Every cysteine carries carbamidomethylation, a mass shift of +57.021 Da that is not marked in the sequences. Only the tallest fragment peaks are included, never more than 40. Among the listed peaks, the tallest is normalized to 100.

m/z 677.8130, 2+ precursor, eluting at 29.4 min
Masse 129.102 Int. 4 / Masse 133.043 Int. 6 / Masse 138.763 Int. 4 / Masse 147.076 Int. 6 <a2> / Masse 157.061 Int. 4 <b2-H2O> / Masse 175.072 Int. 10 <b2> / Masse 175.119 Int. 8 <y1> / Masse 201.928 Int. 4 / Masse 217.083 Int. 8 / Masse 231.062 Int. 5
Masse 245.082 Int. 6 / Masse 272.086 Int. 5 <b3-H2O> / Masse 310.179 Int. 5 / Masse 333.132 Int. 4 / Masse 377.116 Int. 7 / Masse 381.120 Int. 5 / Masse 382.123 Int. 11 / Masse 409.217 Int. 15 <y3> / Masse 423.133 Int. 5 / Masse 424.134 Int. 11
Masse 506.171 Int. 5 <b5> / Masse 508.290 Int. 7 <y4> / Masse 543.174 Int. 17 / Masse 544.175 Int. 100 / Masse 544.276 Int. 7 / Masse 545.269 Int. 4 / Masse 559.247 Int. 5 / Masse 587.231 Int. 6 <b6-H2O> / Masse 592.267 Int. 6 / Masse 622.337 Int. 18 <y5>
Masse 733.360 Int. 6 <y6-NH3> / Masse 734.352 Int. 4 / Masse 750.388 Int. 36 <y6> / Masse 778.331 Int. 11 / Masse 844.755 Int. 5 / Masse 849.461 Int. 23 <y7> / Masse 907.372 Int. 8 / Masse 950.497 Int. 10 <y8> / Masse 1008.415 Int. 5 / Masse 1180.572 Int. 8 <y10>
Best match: SSDDTVQNVYAR
Reliability: near certain
Not ruled out: -
Modified residues: none; Elemental formula: C55H87N17O23; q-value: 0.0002; From protein: Probable endo-xylogalacturonan hydrolase A (xghA, Q2UBD8); Residues: 261-272

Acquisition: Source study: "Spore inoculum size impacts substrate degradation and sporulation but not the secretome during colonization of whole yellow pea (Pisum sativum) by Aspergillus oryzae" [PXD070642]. Species in the dataset: Lathyrus oleraceus and Aspergillus oryzae RIB40. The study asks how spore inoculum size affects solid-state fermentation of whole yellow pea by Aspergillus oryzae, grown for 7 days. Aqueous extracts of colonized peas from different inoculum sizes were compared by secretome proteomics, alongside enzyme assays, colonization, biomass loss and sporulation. Conditions of this sample: material: aqueous extract of colonized pea; time: 7 days; medium: whole yellow pea (solid-state fermentation). The protease here was trypsin. Which instrument? Orbitrap Exploris 480.